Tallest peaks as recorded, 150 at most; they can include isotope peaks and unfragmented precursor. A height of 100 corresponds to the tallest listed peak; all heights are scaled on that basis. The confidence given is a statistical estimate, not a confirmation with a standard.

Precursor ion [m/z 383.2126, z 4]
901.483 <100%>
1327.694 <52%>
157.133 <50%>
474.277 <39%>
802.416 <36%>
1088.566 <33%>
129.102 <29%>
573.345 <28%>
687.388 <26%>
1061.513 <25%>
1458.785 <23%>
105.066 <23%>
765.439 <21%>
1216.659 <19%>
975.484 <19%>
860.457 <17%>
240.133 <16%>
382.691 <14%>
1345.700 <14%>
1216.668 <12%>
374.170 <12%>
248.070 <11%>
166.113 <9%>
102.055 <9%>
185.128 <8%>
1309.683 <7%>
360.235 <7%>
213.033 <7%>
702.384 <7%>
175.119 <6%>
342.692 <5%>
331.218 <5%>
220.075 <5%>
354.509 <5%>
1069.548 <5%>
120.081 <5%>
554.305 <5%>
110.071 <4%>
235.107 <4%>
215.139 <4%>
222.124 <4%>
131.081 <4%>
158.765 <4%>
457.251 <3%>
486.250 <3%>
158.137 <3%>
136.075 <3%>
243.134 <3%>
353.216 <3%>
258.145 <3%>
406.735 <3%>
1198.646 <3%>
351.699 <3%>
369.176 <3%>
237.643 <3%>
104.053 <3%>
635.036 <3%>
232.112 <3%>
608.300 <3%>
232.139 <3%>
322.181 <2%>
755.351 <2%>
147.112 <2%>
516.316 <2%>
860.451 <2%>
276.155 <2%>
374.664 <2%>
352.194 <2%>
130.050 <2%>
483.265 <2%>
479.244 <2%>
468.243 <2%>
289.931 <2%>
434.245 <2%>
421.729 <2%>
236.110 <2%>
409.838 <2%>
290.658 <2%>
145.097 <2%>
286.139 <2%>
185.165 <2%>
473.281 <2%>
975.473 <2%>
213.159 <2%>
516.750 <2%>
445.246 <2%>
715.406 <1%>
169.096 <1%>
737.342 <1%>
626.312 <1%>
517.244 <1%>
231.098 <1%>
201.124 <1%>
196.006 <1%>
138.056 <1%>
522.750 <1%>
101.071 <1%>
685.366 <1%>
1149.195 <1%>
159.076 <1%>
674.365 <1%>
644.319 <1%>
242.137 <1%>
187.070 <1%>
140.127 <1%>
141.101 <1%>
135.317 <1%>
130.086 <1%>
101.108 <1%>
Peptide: ALEKLDGTEVNGRK
Conf.: almost certain
Alternatives: none in contention
PTMs: none; Matched intensity: 48%; Backbone bonds with an ion: 11 of 13; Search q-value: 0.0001; Source protein: Serine/arginine-rich splicing factor 4 (SRSF4, Q08170); Organism: Homo sapiens
What each peak is:
  101.108 imm(K)
  102.055 imm(E)
  129.102 y(1)-18
  130.086 y(1)-17
  131.081 int(GT-28)
  147.112 y(1)
  157.133 a(2)
  158.137 a(2) M+1
  158.765 y(4)(3+)
  159.076 int(GT)
  185.128 b(2)
  215.139 int(LE-28)
  231.098 int(TE)
  237.643 y(4)(2+)
  240.133 int(EK-18)
  243.134 int(LE)
  258.145 int(EK)
  286.139 int(LDG)
  342.692 y(6)-18(2+)
  351.699 y(6)(2+)
  360.235 y(3)
  421.729 y(8)-18(2+)
  457.251 y(4)-17
  474.277 y(4)
  479.244 b(9)(2+)
  573.345 y(5)
  685.366 y(6)-17
  702.384 y(6)
  860.457 y(8)
  975.484 y(9)
  1088.566 y(10)
  1198.646 y(11)-18
  1216.668 y(11)
  1327.694 y(12)-18
  1345.700 y(12)
  1458.785 y(13)

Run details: Species: Homo sapiens. DSP-crosslinked HCT116 lysates; antibody pull-down on protein G magnetic beads, on-column trypsin digestion, C18 StageTips; 50 cm PepMap column, 140 min gradient, Q Exactive Plus, data-dependent top-10 HCD; MaxQuant/Andromeda peak lists. Experimental condition: strain: HCT116; material: cells; treatment: DSP crosslinking; extract: immunoprecipitation, on-bead tryptic digest. The proteins were cleaved with trypsin. The instrument in this experiment was Q Exactive Plus. The peak lists were processed by MaxQuant, which moves fragments of known charge to their 1+ m/z.